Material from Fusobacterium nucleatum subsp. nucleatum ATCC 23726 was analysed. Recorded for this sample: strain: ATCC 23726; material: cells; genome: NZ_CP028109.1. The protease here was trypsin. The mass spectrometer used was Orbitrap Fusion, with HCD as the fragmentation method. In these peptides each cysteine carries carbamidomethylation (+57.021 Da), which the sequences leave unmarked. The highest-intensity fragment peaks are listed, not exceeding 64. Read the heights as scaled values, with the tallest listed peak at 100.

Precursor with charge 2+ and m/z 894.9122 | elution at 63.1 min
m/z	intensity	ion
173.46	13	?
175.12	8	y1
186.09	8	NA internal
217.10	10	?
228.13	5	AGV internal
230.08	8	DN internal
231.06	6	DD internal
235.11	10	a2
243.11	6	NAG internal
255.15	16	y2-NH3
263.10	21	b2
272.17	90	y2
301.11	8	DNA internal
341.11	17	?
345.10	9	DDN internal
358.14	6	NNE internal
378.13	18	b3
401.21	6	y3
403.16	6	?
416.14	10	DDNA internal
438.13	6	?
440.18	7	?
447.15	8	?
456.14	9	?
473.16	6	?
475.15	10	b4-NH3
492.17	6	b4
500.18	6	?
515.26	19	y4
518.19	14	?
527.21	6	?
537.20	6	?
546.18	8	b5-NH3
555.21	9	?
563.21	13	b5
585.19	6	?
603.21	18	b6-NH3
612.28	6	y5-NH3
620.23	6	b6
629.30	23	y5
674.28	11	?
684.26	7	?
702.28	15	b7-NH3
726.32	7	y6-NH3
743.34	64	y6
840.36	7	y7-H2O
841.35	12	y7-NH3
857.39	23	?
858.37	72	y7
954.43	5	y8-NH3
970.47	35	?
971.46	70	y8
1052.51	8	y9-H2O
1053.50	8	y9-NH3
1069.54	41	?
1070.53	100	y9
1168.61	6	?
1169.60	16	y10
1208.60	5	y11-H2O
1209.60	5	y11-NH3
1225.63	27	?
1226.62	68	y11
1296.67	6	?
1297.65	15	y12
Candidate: FDDNAGVVIN(+0.98)NNNEPR (prob. 0.98)
Precursor mass error: +1.3 ppm
Intensity explained: 74%
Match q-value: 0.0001
Protein match: Large ribosomal subunit protein uL14 (rplN, Q8RIG5)
Position in protein: 79-94
Taxon: Fusobacterium nucleatum
Order taken from the database: F1-D2